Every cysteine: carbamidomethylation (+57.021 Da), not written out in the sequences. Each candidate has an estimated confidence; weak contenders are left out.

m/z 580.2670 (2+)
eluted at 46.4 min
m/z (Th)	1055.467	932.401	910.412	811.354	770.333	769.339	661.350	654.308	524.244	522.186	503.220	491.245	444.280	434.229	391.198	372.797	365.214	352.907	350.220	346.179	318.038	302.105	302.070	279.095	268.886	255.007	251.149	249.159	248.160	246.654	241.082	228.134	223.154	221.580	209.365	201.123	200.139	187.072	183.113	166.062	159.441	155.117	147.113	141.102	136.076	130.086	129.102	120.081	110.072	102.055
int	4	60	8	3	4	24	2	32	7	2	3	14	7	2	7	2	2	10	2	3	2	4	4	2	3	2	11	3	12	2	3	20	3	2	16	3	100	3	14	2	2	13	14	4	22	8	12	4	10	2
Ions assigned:
a2: 200.14
y8: 932.40
y6: 654.31
y7: 769.34
immonium Y: 136.08
b2: 228.13
y1: 147.11
y5: 491.25
y2: 248.16
y1-H2O: 129.10
y1-NH3: 130.09
b3: 391.20
internal GE: 187.07
immonium E: 102.06
y4: 434.23
internal YD: 279.10
Sequence: NLYDYGGETK (prob. 0.99)
Calculated mass: 1158.5193 Da; Error: +0.1 ppm; Cleavages seen: 7 of 9; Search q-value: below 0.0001; Observed mass: 1158.519 Da

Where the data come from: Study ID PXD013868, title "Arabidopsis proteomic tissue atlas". The sample was obtained from Arabidopsis thaliana. The sample: strain: Columbia-0; genotype: wild type. The protease here was trypsin. The instrument was Q Exactive HF, and the fragmentation method was HCD.